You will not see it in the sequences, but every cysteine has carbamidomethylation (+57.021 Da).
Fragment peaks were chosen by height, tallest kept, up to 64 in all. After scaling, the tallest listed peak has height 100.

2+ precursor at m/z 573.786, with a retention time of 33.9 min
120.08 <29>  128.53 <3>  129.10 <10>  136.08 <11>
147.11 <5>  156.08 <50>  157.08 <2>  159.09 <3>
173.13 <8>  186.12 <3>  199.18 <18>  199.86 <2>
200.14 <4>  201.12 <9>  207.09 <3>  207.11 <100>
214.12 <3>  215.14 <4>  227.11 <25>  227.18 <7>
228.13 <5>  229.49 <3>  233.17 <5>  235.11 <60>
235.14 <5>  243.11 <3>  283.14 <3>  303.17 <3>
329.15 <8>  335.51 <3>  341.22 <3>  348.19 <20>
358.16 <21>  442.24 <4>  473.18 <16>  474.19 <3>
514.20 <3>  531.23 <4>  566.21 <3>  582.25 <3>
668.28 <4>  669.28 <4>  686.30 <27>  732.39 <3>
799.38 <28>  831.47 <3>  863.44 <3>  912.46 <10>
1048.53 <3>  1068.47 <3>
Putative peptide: SFILNVDMAH
Conf.: very high
PTMs: none
Theoretical neutral mass: 1145.5539 Da
Specificity: one end was not made by the enzyme
Order taken from the database: S1-F2, N5-V6
Annotated peaks:
156.08,y1
227.11,y2
358.16,y3
473.18,y4
686.30,y6
799.38,y7
912.46,y8
235.11,b2
348.19,b3
668.28,y6-H2O
207.11,a2
186.12,int(NV-CO)
199.18,int(IL-CO)
200.14,int(LN-CO)
214.12,int(NV)
227.18,int(IL)
228.13,int(LN)
329.15,int(NVD)
341.22,int(ILN)
120.08,F immonium
157.08,y1 isotope

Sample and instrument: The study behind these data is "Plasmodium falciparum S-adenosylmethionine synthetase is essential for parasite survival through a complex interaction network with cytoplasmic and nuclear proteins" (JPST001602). Experimental condition: organism: Plasmodium falciparum; strain: NF54; extract: streptavidin pull-down of biotinylated proteins; method: nanoLC-MS/MS Orbitrap Exploris 480 DDA positive mode. Enzyme used for proteolysis: trypsin. The data were collected using HCD fragmentation.